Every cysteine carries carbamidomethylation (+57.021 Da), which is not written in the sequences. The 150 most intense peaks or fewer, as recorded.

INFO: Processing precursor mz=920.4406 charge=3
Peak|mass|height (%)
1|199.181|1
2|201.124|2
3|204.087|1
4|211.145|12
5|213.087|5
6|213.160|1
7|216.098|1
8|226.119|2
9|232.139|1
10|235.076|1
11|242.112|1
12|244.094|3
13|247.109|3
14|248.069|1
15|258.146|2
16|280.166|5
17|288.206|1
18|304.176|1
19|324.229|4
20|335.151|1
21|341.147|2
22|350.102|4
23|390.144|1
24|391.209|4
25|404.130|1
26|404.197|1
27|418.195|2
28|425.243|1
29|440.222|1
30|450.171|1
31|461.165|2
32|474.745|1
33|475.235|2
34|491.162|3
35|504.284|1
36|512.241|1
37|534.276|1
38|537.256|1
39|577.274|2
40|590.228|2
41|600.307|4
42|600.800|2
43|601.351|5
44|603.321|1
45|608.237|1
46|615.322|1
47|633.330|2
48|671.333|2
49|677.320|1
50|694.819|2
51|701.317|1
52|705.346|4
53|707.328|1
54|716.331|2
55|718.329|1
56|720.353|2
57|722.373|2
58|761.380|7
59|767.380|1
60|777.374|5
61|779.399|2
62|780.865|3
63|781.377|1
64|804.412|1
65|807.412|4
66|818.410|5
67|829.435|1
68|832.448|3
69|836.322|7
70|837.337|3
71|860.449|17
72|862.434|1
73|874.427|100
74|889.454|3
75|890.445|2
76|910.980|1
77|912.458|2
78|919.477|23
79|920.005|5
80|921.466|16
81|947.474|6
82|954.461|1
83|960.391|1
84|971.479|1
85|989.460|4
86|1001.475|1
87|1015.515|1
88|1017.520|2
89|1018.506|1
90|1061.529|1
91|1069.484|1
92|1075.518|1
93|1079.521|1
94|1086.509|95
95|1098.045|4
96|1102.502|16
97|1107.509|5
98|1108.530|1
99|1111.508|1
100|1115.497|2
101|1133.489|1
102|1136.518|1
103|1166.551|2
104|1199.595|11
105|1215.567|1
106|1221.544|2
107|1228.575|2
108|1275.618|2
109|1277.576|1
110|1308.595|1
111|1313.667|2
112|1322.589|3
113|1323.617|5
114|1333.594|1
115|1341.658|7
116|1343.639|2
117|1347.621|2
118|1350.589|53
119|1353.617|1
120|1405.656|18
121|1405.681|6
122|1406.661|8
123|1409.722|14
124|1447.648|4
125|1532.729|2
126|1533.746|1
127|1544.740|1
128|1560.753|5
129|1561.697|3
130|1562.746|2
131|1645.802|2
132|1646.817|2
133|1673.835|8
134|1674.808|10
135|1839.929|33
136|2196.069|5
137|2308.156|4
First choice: RFSPLCVSCNEPIIPDPGSEETVR (firm, 99%)
Modified residues: only the fixed ones; Molecular formula: C117H187N33O40S2; Theoretical neutral mass: 2758.3055 Da; Mass error: -2.0 ppm; Bonds covered: 19 of 23; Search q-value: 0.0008; Protein's organism: Danio rerio; Measured neutral mass: 2758.300 Da; Order taken from the database: R1-F2, E21-R24
Interpreted peaks:
- y4, 504.284
- y5 +E, 633.330
- y6 +S, 720.353
- y7 +G, 777.374
- y8 +P, 874.427
- y9 +D, 989.460
- y10 +P, 1086.509
- y11 +I, 1199.595
- y11²⁺, 600.307
- y13 +PI, 1409.722
- y20²⁺, 1136.518
- y22²⁺ +SP, 1228.575
- b2 +RF, 304.176
- b3 +S, 391.209
- b5 +PL, 601.351
- b6 +C, 761.380
- b7 +V, 860.449
- b8 +S, 947.474
- b9 +C, 1107.509
- b10 +N, 1221.544
- b11 +E, 1350.589
- b12 +P, 1447.648
- b13 +I, 1560.753
- b13²⁺, 780.865
- b14 +I, 1673.835
- y5-H2O, 615.322
- y10-NH3, 1069.484
- y15-NH3²⁺, 818.410
- b11-NH3, 1333.594
- a7, 832.448
- a8, 919.477
- a9, 1079.521
- a13, 1532.729
- internal TV, 201.124
- internal PL, 211.145
- internal PD, 213.087
- internal NE-CO, 216.098
- internal PGS, 242.112
- internal NE, 244.094
- internal SC, 248.069
- internal PII, 324.229
- internal NEP, 341.147
- a13 iso1, 1533.746

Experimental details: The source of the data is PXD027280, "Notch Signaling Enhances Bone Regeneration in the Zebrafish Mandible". Sample source (organism): Danio rerio. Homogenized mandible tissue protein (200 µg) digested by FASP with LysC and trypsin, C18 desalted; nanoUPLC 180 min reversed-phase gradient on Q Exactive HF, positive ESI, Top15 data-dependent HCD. Sample conditions: material: regenerating mandible tissue. Proteins were cut into peptides with trypsin. The instrument was Q Exactive HF. Peaks come from MaxQuant's processed lists, in which most multiply charged fragments are given as 1+.